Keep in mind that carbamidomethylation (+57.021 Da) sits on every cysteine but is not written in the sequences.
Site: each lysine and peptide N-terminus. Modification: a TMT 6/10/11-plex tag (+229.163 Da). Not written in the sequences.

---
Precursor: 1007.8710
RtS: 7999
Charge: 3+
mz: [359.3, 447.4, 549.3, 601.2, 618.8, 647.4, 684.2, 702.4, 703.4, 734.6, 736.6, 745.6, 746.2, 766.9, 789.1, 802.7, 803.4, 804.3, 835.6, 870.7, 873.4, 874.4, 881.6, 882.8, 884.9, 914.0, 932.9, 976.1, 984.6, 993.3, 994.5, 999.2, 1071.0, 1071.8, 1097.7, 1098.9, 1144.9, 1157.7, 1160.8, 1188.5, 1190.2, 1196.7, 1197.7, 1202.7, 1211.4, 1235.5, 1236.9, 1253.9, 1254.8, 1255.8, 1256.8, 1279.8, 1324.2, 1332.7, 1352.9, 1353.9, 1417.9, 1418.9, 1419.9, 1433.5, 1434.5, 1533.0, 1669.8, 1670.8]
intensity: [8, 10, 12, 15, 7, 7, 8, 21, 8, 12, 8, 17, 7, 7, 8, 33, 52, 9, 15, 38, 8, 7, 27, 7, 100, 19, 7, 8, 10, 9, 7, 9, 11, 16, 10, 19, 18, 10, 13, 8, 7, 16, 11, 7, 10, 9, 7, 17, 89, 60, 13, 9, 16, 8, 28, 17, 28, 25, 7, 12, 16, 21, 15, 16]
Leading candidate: EIETPGQLVGVHDYPFEFSTVAK [99%]
Share of listed intensity explained: 65%
Bonds covered: 16 of 22
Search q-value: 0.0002
Organism: Paratrimastix pyriformis
Order taken from the database: I2-E3, P5-Q7, F16-E17, T20-V21, A22-K23
Ions assigned: 359.3 is b1, 447.4 is y2, 647.4 is y4, 702.4 is b4, 703.4 is b4 isotope, 734.6 is y5, 745.6 is b12 2+, 766.9 is y11 2+, 802.7 is b13 2+, 835.6 is y12 2+, 881.6 is y6, 884.9 is b14 2+ or y13 2+, 932.9 is b15 2+, 984.6 is b7, 1071.0 is b17 2+, 1097.7 is b8, 1144.9 is b18 2+, 1157.7 is y8, 1160.8 is y19 2+, 1188.5 is b19 2+, 1196.7 is b9, 1197.7 is b9 isotope, 1211.4 is y20 2+, 1253.9 is b10, 1254.8 is y9, 1255.8 is y9 isotope, 1352.9 is b11, 1353.9 is b11 isotope, 1417.9 is y10, 1418.9 is y10 isotope, 1533.0 is y11, 1669.8 is y12, 1670.8 is y12 isotope

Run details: Derived from Paratrimastix pyriformis. Sample details: material: cells; tmt channels: differential centrifugation subcellular fractions (LOPIT). Protein cleavage by trypsin. The peptide ions were fragmented by CID; the mass spectrometer was Orbitrap Fusion. MS2 resolution: low (0.5 m/z tolerance).